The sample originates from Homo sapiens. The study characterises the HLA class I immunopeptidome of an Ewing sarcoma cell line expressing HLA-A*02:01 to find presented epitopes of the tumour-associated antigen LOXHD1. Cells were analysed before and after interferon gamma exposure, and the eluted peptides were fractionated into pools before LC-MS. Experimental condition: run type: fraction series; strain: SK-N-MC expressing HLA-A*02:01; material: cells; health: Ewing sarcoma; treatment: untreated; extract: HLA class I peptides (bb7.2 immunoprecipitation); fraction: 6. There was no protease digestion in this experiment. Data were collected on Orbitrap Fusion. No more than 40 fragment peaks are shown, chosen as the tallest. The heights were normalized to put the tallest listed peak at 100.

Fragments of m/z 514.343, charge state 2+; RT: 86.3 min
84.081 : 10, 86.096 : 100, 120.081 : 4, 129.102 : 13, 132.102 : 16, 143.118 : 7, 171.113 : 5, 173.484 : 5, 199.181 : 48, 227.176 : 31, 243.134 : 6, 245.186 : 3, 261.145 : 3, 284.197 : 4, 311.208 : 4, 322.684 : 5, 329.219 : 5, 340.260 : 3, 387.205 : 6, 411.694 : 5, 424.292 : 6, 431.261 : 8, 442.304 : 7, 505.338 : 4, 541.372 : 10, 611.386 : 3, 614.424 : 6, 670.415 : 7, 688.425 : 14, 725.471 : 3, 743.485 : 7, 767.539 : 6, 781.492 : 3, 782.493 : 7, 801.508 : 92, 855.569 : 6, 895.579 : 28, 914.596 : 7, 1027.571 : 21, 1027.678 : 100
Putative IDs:
- IILSKLVEL: 99%
Modifications: none | Formula: C49H90N10O13 | Theoretical neutral mass: 1026.6689 Da | Matched intensity: 74% | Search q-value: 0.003 | From protein: Exportin-T (XPOT, O43592) | Precursor neutral mass: 1026.671 Da | Order taken from the database: S4-V7
Assignments: 86.10 [imm L/I], 1027.68 [precursor], 801.51 [y7], 199.18 [a2], 227.18 [b2], 132.10 [y1], 688.43 [y6], 84.08 [imm K-17], 670.42 [y6-18], 442.30 [internal ILSK], 914.60 [y8], 767.54 [b7], 243.13 [y2-18], 329.22 [internal LSK], 311.21 [internal LSK-18], 505.34 [precursor-18(2+)], 261.15 [y2], 340.26 [b3]